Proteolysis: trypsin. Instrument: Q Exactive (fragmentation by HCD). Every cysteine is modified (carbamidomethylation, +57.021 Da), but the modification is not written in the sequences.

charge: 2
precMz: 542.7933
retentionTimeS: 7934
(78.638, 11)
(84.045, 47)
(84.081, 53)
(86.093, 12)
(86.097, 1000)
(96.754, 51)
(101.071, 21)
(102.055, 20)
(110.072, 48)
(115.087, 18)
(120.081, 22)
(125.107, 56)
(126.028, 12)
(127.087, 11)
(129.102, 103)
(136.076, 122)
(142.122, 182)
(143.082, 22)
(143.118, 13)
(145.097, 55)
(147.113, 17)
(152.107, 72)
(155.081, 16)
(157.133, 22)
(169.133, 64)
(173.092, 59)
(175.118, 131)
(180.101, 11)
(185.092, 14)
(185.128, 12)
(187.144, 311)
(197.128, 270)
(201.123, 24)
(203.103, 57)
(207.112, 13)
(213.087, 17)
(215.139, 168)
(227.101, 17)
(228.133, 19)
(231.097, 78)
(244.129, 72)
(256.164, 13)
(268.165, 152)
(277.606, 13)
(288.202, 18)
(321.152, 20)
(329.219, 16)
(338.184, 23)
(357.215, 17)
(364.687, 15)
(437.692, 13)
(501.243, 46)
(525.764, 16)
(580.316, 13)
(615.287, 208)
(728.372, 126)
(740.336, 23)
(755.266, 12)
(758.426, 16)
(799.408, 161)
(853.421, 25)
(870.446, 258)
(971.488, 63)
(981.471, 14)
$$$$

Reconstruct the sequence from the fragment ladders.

Given a precursor m/z of 542.7933 and a charge of 2+, the neutral mass equals 1083.572 Da.

Reading from the C-terminal end, the y series starts at water plus a proton (19.018):
y1 175.118: +156.100 = R
y2 338.184: +163.066 = Y
y3 501.243: +163.059 = Y
y4 615.287: +114.044 = N
y5 728.372: +113.085 = L/I
y6 799.408: +71.036 = A
y7 870.446: +71.038 = A
y8 971.488: +101.042 = T
From the last y ion to the intact peptide (MH+): 113.09 = L/I

Take a proton (1.007) as the start and read the b series from the N-terminus:
b2 215.139: +214.132 = maybe L/I + T; order not shown
b4 357.215: +142.076 = a mass that would fit A + A

The peptide LTAAINYYR is the match, with a theoretical mass of 1083.571 Da. The ladders do not distinguish L from I.

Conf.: high, 99%
Peak annotations: 86.097 (L/I immonium); 115.087 (int. AA-CO); 136.076 (Y immonium); 143.082 (int. AA); 145.097 (int. TA-CO); 155.081 (int. TA-H2O); 157.133 (int. AI-CO); 173.092 (int. TA); 175.118 (y1); 185.128 (int. AI); 187.144 (a2); 197.128 (b2-H2O); 215.139 (b2); 228.133 (int. IN); 244.129 (int. TAA); 256.164 (int. AAI); 268.165 (b3-H2O); 321.152 (y2-NH3); 329.219 (a4); 338.184 (y2); 357.215 (b4); 364.687 (y5++); 501.243 (y3); 615.287 (y4); 728.372 (y5); 799.408 (y6); 853.421 (y7-NH3); 870.446 (y7); 971.488 (y8)